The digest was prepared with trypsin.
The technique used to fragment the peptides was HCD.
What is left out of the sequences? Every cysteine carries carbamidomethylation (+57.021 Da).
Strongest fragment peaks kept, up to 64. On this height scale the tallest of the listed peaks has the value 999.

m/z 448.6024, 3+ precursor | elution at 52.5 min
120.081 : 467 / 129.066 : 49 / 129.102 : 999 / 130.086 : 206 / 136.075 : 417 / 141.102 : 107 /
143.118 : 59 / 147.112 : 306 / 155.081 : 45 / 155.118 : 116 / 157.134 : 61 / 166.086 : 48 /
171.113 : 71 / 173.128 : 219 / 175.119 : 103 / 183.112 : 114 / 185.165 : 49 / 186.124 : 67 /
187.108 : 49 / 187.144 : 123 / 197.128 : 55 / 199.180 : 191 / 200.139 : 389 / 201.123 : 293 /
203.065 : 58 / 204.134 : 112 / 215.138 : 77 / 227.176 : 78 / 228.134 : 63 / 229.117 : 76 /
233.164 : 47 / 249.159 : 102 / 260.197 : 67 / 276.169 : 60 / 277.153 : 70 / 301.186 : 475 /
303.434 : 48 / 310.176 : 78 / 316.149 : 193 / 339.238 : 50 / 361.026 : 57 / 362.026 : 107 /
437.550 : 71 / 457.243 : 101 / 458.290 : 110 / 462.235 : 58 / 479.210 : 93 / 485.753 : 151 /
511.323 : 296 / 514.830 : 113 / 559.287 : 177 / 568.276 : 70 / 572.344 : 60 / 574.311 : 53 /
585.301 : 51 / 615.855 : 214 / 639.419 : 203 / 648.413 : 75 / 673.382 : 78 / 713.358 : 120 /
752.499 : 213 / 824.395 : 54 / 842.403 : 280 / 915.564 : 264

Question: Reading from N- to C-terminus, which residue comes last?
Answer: Lysine, K.

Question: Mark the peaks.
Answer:
  147.112 y1 +K
  204.134 y2 +G
  301.186 y3 +P
  511.323 y5 +PL
  639.419 y6 +K
  752.499 y7 +L
  915.564 y8 +Y
  458.290 y8^2
  514.830 y9^2 +I
  572.344 y10^2 +D
  615.855 y11^2 +S
  201.123 b2 +LS
  316.149 b3 +D
  129.102 y1-H2O
  130.086 y1-NH3
  186.124 y2-H2O
  187.108 y2-NH3
  183.112 b2-H2O
  173.128 a2
  155.081 PG internal
  203.065 SD internal
  229.117 DI internal
  249.159 IY-CO internal
  277.153 IY internal
  339.238 LKP internal
  479.210 SDIY internal
  136.075 imm Y

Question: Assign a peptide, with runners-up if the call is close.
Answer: {"LSDIYLKPLPGK": "almost certain"}

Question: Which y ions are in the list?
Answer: y1, y2, y3, y5, y6, y7, y8, y9, y10 and y11.